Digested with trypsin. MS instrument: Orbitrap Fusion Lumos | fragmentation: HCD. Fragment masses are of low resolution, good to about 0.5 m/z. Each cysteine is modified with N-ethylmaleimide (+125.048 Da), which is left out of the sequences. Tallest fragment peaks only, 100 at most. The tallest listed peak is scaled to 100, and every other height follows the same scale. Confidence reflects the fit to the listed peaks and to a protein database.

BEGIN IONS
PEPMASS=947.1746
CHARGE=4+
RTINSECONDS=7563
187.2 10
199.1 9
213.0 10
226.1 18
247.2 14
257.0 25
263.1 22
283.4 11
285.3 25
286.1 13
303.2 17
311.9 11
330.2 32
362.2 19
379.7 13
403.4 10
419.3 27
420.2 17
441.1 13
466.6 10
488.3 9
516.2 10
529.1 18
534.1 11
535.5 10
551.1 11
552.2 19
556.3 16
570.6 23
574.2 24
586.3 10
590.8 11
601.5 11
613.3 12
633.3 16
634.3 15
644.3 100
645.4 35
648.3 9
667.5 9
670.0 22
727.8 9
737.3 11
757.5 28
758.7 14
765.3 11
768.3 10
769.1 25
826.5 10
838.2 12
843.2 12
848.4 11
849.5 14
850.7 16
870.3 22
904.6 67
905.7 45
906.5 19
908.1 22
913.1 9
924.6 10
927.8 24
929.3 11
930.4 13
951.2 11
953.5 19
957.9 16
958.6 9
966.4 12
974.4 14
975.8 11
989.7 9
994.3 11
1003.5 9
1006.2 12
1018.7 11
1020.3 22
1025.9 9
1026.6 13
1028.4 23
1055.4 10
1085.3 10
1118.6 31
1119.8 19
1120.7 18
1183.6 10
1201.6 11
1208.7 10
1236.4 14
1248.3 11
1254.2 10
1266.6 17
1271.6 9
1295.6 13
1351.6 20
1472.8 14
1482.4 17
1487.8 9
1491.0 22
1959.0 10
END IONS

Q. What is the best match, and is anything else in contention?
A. CTEDMTEDELREFFSQYGDVM(+15.99)DVFIPKPFR (prob. 98%)

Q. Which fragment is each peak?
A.
b2 330.2
y3 419.3
b4-H2O 556.3
b4 574.2
y5 644.3
y5 M+1 645.4
y18^3 737.3
y6 757.5
y6 M+1 758.7
y13^2 769.1
y7 904.6
y7 M+1 905.7
y22^3 913.1
y16^2 957.9
y8 1003.5
y9 1118.6
y9 M+1 1119.8
y24^2 1491.0